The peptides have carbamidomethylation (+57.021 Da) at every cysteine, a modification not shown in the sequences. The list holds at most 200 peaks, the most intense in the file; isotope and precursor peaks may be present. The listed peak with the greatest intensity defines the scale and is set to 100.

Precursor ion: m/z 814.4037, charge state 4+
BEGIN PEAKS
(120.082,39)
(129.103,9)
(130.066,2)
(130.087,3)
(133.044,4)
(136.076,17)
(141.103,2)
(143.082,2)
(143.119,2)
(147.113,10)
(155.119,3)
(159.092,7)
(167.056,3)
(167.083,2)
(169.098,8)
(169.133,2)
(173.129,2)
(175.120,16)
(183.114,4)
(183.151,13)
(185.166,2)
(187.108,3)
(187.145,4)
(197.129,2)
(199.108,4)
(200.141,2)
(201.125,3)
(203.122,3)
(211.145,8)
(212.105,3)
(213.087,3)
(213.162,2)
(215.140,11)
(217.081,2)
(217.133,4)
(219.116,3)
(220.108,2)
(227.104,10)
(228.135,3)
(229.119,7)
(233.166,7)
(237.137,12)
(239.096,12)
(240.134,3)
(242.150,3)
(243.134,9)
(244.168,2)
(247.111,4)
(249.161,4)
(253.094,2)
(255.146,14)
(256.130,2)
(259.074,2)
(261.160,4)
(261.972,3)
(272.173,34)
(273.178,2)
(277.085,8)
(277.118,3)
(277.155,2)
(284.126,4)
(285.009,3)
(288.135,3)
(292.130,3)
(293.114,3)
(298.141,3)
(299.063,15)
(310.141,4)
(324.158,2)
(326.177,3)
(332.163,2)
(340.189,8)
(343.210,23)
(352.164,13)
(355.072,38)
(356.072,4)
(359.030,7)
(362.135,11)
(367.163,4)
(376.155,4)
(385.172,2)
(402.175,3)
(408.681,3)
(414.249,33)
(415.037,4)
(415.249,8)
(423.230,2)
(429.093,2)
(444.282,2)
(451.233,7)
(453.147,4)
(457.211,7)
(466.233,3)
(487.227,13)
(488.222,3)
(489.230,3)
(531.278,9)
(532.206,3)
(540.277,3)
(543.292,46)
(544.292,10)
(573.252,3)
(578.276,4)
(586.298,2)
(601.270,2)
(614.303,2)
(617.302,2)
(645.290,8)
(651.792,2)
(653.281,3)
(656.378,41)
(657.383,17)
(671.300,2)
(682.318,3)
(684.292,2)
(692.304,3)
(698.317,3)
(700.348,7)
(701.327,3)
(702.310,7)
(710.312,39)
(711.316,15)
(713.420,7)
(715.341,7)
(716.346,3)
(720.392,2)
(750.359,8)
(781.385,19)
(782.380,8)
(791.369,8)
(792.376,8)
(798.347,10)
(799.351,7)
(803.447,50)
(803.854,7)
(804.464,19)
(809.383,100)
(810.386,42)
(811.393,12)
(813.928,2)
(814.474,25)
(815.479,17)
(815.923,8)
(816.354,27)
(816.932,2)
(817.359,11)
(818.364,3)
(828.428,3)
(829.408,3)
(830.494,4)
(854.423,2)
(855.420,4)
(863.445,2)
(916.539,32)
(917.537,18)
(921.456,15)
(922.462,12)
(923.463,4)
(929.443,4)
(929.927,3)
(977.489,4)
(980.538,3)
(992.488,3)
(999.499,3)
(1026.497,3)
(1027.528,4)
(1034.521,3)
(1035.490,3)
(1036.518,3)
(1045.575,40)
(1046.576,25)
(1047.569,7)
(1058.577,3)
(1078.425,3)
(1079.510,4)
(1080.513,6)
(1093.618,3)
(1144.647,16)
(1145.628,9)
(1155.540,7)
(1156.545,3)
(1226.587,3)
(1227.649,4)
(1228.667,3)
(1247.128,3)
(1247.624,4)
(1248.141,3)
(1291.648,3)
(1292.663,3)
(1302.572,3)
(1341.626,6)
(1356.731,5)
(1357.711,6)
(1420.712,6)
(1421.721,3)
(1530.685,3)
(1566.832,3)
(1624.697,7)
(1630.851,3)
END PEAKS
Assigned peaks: {"120.082": "imm(F)", "141.103": "int(AP-CO)", "143.082": "int(AA)", "169.098": "int(AP)", "169.133": "int(VP-CO)", "175.120": "y1", "183.151": "int(PL-CO)", "187.108": "int(VS)", "197.129": "int(VP)", "199.108": "int(PE-CO)", "201.125": "int(VE-CO)", "211.145": "int(PL)", "212.105": "int(NP)", "215.140": "int(LE-CO)", "219.116": "int(M(+15.99)V-CO)", "227.104": "int(PE)", "229.119": "int(VE)", "233.166": "int(LF-CO)", "237.137": "b2", "240.134": "int(AAP)", "243.134": "int(LE)", "247.111": "int(M(+15.99)V)", "253.094": "int(HD)", "255.146": "y2-NH3", "259.074": "int(EM(+15.99)-H2O)", "261.160": "int(LF)", "272.173": "y2", "273.178": "y2 13C", "277.085": "int(EM(+15.99))", "284.126": "int(PEG)", "340.189": "int(PLE)", "343.210": "y3", "352.164": "b3", "376.155": "int(EM(+15.99)V)", "385.172": "int(PEGT)", "414.249": "y4", "415.249": "y4 13C", "451.233": "b4", "487.227": "int(PLEM(+15.99))", "543.292": "y5", "544.292": "y5 13C", "586.298": "int(PLEM(+15.99)V)", "653.281": "b6", "656.378": "y6", "657.383": "y6 13C", "682.318": "a7", "692.304": "b7-H2O", "710.312": "b7", "711.316": "b7 13C", "715.341": "int(PLEM(+15.99)VE)", "716.346": "int(PLEM(+15.99)VE) 13C", "781.385": "a8", "791.369": "b8-H2O", "803.447": "y7", "803.854": "b16-H2O²⁺", "809.383": "b8", "810.386": "b8 13C", "811.393": "b8 13C2", "916.539": "y8", "917.537": "y8 13C", "1035.490": "b10", "1045.575": "y9", "1046.576": "y9 13C", "1144.647": "y10", "1226.587": "b23²⁺", "1356.731": "y12-CH4SO", "1420.712": "y12", "1421.721": "y12 13C", "1630.851": "y14"}
Best match: VHDVSDGVPEGTM(+15.99)LGNPLEM(+15.99)VELFLEAAPR
Certainty: 99%
Mods: oxidation on M13 and oxidation on M20
Calculated mass: 3253.5635 Da
Precursor neutral mass: 3253.586 Da
Residues whose order the peaks leave open: V1-H2, S5-D6, P9-E10, G11-N16, P17-L18, E19-M20

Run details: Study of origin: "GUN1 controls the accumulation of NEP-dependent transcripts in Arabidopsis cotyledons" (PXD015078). Sample from Arabidopsis thaliana. Conditions of this sample: strain: Col-0; genotype: wild type; material: seedlings (cotyledons); treatment: lincomycin; time: 6 days after sowing; extract: soluble protein fraction. The peptides come from proteins digested with trypsin. Source instrument: Q Exactive.